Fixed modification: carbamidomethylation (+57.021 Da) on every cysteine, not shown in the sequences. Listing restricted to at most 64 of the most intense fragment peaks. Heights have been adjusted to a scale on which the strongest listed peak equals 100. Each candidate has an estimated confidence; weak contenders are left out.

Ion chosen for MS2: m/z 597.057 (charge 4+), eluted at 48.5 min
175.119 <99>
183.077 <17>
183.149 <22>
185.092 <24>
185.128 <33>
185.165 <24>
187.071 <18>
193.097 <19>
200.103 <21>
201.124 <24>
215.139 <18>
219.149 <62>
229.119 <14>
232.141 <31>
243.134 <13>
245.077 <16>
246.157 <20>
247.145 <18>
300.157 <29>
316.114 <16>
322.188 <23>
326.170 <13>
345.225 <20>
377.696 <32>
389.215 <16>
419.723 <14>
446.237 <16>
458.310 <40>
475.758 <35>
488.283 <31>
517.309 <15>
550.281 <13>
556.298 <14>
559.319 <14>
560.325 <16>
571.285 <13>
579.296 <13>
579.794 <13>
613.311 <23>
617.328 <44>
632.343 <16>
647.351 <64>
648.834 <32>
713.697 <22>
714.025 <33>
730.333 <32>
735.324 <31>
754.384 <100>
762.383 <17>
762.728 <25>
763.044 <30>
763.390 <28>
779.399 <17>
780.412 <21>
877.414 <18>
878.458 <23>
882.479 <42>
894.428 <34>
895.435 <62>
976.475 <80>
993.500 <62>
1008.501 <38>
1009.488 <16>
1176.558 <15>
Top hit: VFLRTDEDLADEVKHEVVDR
Estimated probability: 0.99
Modifications: none | Monoisotopic mass: 2384.1972 Da | Explained intensity: 38%
Explained peaks:
175.119 <99> = y1
183.077 <17> = unassigned
183.149 <22> = unassigned
185.092 <24> = unassigned
185.128 <33> = unassigned
185.165 <24> = unassigned
187.071 <18> = unassigned
193.097 <19> = unassigned
200.103 <21> = unassigned
201.124 <24> = unassigned
215.139 <18> = unassigned
219.149 <62> = a2
229.119 <14> = unassigned
232.141 <31> = unassigned
243.134 <13> = unassigned
245.077 <16> = unassigned
246.157 <20> = unassigned
247.145 <18> = b2
300.157 <29> = y5-18(2+)
316.114 <16> = internal-ADE
322.188 <23> = unassigned
326.170 <13> = unassigned
345.225 <20> = unassigned
377.696 <32> = y6(2+)
389.215 <16> = y3
419.723 <14> = unassigned
446.237 <16> = unassigned
458.310 <40> = unassigned
475.758 <35> = unassigned
488.283 <31> = y4
517.309 <15> = unassigned
550.281 <13> = unassigned
556.298 <14> = unassigned
559.319 <14> = unassigned
560.325 <16> = unassigned
571.285 <13> = unassigned
579.296 <13> = unassigned
579.794 <13> = unassigned
613.311 <23> = y10(2+)
617.328 <44> = y5
632.343 <16> = unassigned
647.351 <64> = unassigned
648.834 <32> = y11(2+)
713.697 <22> = y18(3+)
714.025 <33> = y18(3+) isotope
730.333 <32> = unassigned
735.324 <31> = unassigned
754.384 <100> = y6
762.383 <17> = unassigned
762.728 <25> = unassigned
763.044 <30> = unassigned
763.390 <28> = unassigned
779.399 <17> = unassigned
780.412 <21> = unassigned
877.414 <18> = unassigned
878.458 <23> = unassigned
882.479 <42> = y7
894.428 <34> = unassigned
895.435 <62> = unassigned
976.475 <80> = b8
993.500 <62> = unassigned
1008.501 <38> = unassigned
1009.488 <16> = unassigned
1176.558 <15> = unassigned

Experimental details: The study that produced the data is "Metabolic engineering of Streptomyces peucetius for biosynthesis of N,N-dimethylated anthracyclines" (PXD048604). Sample species: Streptomyces peucetius subsp. caesius. Proteins were digested with trypsin. Run on Q Exactive HF, fragmented with HCD.